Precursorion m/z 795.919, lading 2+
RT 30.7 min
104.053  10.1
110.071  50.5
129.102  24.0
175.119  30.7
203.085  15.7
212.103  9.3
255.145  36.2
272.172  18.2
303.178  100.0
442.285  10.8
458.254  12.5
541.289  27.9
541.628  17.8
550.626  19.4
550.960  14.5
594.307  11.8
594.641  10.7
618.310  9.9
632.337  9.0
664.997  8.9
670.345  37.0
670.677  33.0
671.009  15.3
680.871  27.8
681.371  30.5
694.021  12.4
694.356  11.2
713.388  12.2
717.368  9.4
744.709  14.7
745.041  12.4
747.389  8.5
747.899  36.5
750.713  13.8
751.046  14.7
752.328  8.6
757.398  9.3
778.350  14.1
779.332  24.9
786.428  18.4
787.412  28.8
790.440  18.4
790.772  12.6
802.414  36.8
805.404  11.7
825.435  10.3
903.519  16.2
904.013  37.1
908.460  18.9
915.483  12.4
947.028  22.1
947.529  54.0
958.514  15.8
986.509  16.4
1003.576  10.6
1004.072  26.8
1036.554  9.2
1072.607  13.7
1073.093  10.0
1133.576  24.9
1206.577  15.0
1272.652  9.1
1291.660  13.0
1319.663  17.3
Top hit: MAVRFAENMVGLPR, 99%
Monoisotopic mass: 1589.8170 Da | Explained intensity: 20% | Cleavages seen: 7 of 13 | Order not fixed by the main ion series: M1-A2, V3-R4, A6-E7, N8-G11
Annotation:
104.05	M immonium
175.12	y1
203.09	b2
255.15	y2-NH3
272.17	y2
458.25	b4
786.43	y7
805.40	b7
986.51	y9
1133.58	y10
1206.58	b11
1272.65	y11-NH3
1291.66	a12
1319.66	b12

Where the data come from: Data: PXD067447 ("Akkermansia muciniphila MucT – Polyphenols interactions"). Species sampled: Akkermansia muciniphila ATCC BAA-835. Conditions of this sample: strain: MucT (ATCC BAA-835); material: cells; medium: basal medium; treatment: vehicle control; time: 12 h. The enzyme used for digestion was trypsin. Instrument: Orbitrap Exploris 480 (fragmentation by HCD).